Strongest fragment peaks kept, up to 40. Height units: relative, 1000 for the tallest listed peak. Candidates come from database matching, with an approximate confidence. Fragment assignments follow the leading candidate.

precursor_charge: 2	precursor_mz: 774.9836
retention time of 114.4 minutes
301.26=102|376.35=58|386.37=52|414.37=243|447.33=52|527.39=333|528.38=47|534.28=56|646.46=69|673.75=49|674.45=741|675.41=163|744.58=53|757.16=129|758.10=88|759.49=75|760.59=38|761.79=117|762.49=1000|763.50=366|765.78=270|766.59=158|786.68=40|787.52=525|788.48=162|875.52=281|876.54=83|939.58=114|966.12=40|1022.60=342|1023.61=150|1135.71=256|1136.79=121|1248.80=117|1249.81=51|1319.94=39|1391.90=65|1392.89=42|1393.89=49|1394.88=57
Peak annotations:
376.35,y1
447.33,y2
534.28,y3
762.49,y5
875.52,y6
1022.60,y7
1135.71,y8
1248.80,y9
301.26,b1
414.37,b2
527.39,b3
674.45,b4
787.52,b5
744.58,y5-18
386.37,a2
646.46,a4
759.49,a5
765.78,precursor-18^2
528.38,b3 isotope
675.41,b4 isotope
763.50,y5 isotope
788.48,b5 isotope
876.54,y6 isotope
1023.61,y7 isotope
1136.79,y8 isotope
1249.81,y9 isotope
Assignment: (tmt)-AILFLPMSAK(tmt)
Confidence: 0.99
Chemical formula: C68[13C]8H127N13[15N]2O16S
Calculated mass: 1547.9515 Da
Error: +0.7 ppm
Intensity explained: 85%
Cleavages seen: 8 of 9
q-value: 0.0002
Species: Homo sapiens
Order taken from the database: P6-M7

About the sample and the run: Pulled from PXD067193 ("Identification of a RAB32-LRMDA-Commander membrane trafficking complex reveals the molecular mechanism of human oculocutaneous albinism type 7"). Sample from Homo sapiens. Sample details: material: GFP-trap pulldown from cultured cells; treatment: GFP-trap pull-down; method: TMT 10plex, high-pH fractionated, SPS-MS3, Proteome Discoverer result file. Protein digestion was performed with trypsin. The method of fragmentation was CID. MS2 resolution: low (0.5 m/z tolerance).